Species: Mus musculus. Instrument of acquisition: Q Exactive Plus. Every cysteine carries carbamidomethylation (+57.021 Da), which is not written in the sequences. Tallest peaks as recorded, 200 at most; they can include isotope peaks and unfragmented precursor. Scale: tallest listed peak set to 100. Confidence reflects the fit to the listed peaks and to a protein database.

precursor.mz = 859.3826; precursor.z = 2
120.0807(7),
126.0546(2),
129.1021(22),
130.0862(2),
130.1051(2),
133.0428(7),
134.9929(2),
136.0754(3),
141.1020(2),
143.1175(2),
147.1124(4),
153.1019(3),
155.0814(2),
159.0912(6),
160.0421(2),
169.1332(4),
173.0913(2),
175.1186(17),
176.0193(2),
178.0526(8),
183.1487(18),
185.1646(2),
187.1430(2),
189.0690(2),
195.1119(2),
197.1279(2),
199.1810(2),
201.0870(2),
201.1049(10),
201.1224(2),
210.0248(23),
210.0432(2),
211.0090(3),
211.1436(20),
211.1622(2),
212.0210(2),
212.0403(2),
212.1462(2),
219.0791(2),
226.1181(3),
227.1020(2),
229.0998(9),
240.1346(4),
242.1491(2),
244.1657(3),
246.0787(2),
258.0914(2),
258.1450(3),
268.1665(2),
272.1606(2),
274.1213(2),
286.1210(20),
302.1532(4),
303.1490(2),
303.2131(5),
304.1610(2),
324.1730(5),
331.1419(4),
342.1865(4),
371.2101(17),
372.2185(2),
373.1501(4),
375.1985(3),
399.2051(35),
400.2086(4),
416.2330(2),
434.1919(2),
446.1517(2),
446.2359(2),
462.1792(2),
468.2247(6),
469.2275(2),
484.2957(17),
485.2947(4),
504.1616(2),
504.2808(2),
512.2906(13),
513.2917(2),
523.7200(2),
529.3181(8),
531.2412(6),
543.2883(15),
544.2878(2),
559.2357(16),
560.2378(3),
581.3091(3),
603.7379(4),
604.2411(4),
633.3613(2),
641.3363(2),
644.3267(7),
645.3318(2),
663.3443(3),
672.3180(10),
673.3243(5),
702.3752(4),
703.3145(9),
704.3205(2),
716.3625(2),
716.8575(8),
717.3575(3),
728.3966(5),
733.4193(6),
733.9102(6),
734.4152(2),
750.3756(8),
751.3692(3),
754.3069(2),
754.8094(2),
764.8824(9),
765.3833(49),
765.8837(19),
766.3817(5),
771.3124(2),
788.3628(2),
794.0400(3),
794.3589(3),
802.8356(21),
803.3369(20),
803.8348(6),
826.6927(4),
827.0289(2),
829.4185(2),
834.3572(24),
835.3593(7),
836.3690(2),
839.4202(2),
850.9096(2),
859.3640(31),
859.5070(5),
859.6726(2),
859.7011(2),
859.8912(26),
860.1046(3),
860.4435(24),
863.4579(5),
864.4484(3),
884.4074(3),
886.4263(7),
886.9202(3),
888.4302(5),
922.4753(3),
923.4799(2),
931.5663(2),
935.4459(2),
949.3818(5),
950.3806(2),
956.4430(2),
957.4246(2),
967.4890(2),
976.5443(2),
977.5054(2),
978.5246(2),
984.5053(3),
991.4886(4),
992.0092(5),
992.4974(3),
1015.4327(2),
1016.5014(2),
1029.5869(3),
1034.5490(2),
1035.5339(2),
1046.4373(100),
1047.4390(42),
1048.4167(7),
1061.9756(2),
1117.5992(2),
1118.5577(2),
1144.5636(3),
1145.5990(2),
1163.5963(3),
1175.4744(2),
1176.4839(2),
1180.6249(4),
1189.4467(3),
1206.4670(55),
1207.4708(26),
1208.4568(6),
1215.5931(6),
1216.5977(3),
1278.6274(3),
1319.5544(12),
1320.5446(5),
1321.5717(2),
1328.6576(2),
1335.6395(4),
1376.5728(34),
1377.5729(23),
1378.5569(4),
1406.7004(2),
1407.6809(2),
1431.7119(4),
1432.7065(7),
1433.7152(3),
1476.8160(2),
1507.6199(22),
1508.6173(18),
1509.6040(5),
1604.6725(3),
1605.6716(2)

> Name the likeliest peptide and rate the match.
LPMGLCPDMCPAAER - confident, 99%

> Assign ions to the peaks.
y1 (175.1186) | y2 (304.1610) | y3 (375.1985) | y4 (446.2359) | y5 (543.2883) | y6 (703.3145) | y7 (834.3572) | y8 (949.3818) | y9 (1046.4373) | y9^2 (523.7200) | y10 (1206.4670) | y10^2 (603.7379) | y11 (1319.5544) | y12 (1376.5728) | y13 (1507.6199) | y13^2 (754.3069) | y14 (1604.6725) | y14^2 (802.8356) | b2 (211.1436) | b3 (342.1865) | b4 (399.2051) | b5 (512.2906) | b6 (672.3180) | b8 (884.4074) | b9 (1015.4327) | b10 (1175.4744) | y10-17 (1189.4467) | b3-18 (324.1730) | b7-18 (751.3692) | a2 (183.1487) | a4 (371.2101) | a5 (484.2957) | a6 (644.3267) | AE-28 internal (173.0913) | MG internal (189.0690) | AE internal (201.0870) | PM-28 internal (201.1049) | PM internal (229.0998) | PAA internal (240.1346) | CP internal (258.0914) | LC internal (274.1213) | PMG internal (286.1210) | MGL internal (302.1532) | GLC internal (331.1419) | MGLC internal (462.1792) | CPDM internal (504.1616) | PMGLC internal (559.2357) | immonium C(cam) (133.0428) | a4 iso1 (372.2185) | b4 iso1 (400.2086) | a5 iso1 (485.2947) | b5 iso1 (513.2917) | y5 iso1 (544.2878) | PMGLC internal iso1 (560.2378) | y10^2 iso1 (604.2411) | a6 iso1 (645.3318) | b6 iso1 (673.3243) | y6 iso1 (704.3205) | y13^2 iso1 (754.8094) | y14^2 iso1 (803.3369) | y14^2 iso2 (803.8348) | y7 iso1 (835.3593) | y7 iso2 (836.3690) | y8 iso1 (950.3806) | y9 iso1 (1047.4390) | b10 iso1 (1176.4839) | y10 iso1 (1207.4708) | y10 iso2 (1208.4568) | y11 iso1 (1320.5446) | y12 iso1 (1377.5729) | y12 iso2 (1378.5569) | y13 iso1 (1508.6173) | y13 iso2 (1509.6040) | y14 iso1 (1605.6716)